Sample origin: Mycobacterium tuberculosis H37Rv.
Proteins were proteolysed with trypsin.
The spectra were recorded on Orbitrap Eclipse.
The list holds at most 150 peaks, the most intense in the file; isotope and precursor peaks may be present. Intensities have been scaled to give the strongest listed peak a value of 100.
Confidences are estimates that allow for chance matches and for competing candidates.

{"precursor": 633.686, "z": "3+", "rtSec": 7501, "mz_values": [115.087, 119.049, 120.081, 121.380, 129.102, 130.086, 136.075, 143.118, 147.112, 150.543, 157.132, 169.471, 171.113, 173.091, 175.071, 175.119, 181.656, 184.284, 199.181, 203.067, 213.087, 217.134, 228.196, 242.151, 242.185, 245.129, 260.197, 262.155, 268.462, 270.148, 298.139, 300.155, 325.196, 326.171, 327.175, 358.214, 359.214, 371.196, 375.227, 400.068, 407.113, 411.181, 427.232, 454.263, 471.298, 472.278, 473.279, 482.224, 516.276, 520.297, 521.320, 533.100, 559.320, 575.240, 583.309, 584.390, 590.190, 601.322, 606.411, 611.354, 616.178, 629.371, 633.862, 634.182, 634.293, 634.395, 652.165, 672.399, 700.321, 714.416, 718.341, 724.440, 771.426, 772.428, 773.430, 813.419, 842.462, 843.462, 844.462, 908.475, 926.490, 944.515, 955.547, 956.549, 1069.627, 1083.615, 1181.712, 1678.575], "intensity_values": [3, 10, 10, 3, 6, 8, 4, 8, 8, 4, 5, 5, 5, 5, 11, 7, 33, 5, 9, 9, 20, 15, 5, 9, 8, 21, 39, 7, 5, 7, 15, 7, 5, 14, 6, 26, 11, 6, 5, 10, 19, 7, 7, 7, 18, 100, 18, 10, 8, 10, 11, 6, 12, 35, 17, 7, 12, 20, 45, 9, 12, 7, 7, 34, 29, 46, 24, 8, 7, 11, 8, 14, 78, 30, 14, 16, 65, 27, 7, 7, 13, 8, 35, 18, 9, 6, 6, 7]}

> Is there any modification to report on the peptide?
No, none to report.

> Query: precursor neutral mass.
Result 1898.036 Da; calc: (m/z − 1.00728) × 3.

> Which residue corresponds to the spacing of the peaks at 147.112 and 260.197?
They sit 113.085 apart, and that matches leucine or isoleucine (L/I) (residue mass 113.084).

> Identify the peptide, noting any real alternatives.
DSIGTPFLLLAGLEPDLK [very strong]

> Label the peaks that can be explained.
- 120.081: imm(F)
- 129.102: y1-H2O
- 130.086: y1-NH3
- 143.118: int. IG-CO
- 147.112: y1
- 171.113: int. IG
- 175.071: a2
- 203.067: b2
- 213.087: int. PD
- 217.134: int. PF-CO
- 242.151: int. LAG
- 242.185: y2-H2O
- 245.129: int. PF
- 260.197: y2
- 298.139: b3-H2O
- 300.155: int. GLE
- 326.171: int. PDL
- 327.175: int. PDL M+1
- 358.214: int. PFL
- 359.214: int. PFL M+1
- 371.196: int. AGLE
- 375.227: y3
- 454.263: y4-H2O
- 471.298: int. PFLL
- 472.278: y4
- 473.279: y4 M+1
- 583.309: y5-H2O
- 601.322: y5
- 718.341: b7
- 771.426: y7
- 772.428: y7 M+1
- 773.430: y7 M+2
- 813.419: b8-H2O
- 842.462: y8
- 843.462: y8 M+1
- 844.462: y8 M+2
- 926.490: b9-H2O
- 944.515: b9
- 955.547: y9
- 956.549: y9 M+1
- 1181.712: y11

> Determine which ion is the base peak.
m/z 472.278, ion y4, the last 4 residues (PDLK), charge 1+.

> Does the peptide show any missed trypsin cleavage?
None were missed.

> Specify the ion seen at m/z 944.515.
The ion observed at m/z 944.515 is b9. It represents the first 9 residues (DSIGTPFLL), charge 1+.